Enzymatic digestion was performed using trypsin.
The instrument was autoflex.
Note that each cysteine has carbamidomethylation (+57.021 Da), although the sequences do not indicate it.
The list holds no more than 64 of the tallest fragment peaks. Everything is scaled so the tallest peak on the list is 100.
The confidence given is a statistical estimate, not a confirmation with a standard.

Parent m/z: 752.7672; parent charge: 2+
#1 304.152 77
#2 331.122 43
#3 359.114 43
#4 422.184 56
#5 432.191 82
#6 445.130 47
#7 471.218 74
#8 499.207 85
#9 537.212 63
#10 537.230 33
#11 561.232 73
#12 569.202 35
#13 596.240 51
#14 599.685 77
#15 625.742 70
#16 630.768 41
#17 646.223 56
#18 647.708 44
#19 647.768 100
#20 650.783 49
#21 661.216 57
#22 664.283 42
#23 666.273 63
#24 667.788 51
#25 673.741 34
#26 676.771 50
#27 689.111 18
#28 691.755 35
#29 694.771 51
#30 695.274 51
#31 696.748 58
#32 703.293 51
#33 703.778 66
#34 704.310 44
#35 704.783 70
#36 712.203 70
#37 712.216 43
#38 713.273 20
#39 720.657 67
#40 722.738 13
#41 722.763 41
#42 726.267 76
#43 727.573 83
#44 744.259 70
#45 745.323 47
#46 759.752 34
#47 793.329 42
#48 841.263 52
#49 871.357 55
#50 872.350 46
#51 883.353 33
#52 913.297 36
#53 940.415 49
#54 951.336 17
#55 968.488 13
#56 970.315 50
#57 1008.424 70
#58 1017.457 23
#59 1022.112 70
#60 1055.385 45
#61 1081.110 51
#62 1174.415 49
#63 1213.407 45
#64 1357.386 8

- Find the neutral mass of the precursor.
  The expression (m/z − 1.00728) × 2 evaluates to 1503.520 Da.

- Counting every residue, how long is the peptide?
  Peptide length = 13 residues.

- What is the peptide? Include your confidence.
  GTGDS[+79.9663]VDEQNSCR, probability 0.99

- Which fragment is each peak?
  422.184: y3+
664.283: y5+
793.329: y6+
1174.415: y9+
673.741: y11++
331.122: b4+
712.216: b7+
841.263: b8+
596.240: y10-H3PO4++
499.207: b6-H3PO4+
871.357: b9-H3PO4+
703.778: p-H3PO4++
744.259: p-NH3++

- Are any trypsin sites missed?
  No missed cleavages.